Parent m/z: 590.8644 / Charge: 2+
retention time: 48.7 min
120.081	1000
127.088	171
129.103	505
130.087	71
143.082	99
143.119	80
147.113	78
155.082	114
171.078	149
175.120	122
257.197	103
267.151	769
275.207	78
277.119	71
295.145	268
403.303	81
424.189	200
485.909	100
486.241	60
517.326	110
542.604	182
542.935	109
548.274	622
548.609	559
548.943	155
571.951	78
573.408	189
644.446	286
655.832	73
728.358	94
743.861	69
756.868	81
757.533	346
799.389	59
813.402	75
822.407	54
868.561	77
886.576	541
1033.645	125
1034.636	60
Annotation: 147.11 y1 +K | 275.21 y2 +K | 403.30 y3 +K | 573.41 y5 +GL | 644.45 y6 +A | 757.53 y7 +L | 886.58 y8 +E | 1033.65 y9 +F | 517.33 y9++ | 295.15 b2 +FF | 424.19 b3 +E | 129.10 y1-H2O | 130.09 y1-NH3 | 257.20 y2-H2O | 868.56 y8-H2O | 267.15 a2 | 277.12 internal FE | 120.08 F immonium
Proposed sequence: FFELAGLKKK [firm]
Molecular formula: C58H93N13O13
Theoretical neutral mass: 1179.7016 Da
Mass error: +10.7 ppm
Cleavages seen: 8 of 9
Organism: Pogona vitticeps
Observed mass: 1179.714 Da

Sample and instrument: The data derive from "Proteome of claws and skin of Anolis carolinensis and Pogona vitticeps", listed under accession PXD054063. Organisms in this study: Anolis carolinensis and Pogona vitticeps. Sample details: material: back skin. The sample was digested using trypsin. The mass spectrometer used was Orbitrap Exploris 480, with HCD as the fragmentation method.